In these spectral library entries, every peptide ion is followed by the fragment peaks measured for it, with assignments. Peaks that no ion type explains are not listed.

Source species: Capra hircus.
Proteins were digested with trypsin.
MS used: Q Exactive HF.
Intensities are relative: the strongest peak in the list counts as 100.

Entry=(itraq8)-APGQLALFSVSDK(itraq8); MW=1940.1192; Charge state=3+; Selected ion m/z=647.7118
mz[101.071]=7 Q immonium
mz[283.141]=28 int(PGQ)
mz[376.246]=100 b1
mz[396.226]=7 int(PGQL)
mz[451.318]=37 y1
mz[467.261]=9 int(PGQLA)
mz[530.318]=8 b3
mz[566.343]=13 y2
mz[653.373]=35 y3
mz[658.379]=96 b4
mz[771.469]=21 b5
mz[839.477]=11 y5
mz[842.503]=34 b6
mz[955.587]=9 b7
Conf.: confident, 99%

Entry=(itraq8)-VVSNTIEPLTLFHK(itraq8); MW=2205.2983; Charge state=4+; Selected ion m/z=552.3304
mz[102.055]=7 E immonium
mz[110.071]=27 H immonium
mz[183.149]=20 int(PL-CO)
mz[211.144]=16 int(PL)
mz[294.691]=28 y2^2
mz[305.209]=24 tag ion
mz[368.226]=11 y3^2
mz[376.285]=11 a1
mz[404.278]=100 b1
mz[425.274]=8 int(PLTL)
mz[451.314]=48 y1
mz[475.286]=12 y5^2
mz[503.345]=39 b2
mz[572.365]=15 b3-H2O
mz[580.355]=12 y7^2
mz[588.375]=42 y2
mz[704.419]=22 b4
mz[735.439]=24 y3
mz[787.449]=12 b5-H2O
mz[805.471]=12 b5
mz[949.578]=9 y5
Conf.: confident, 99%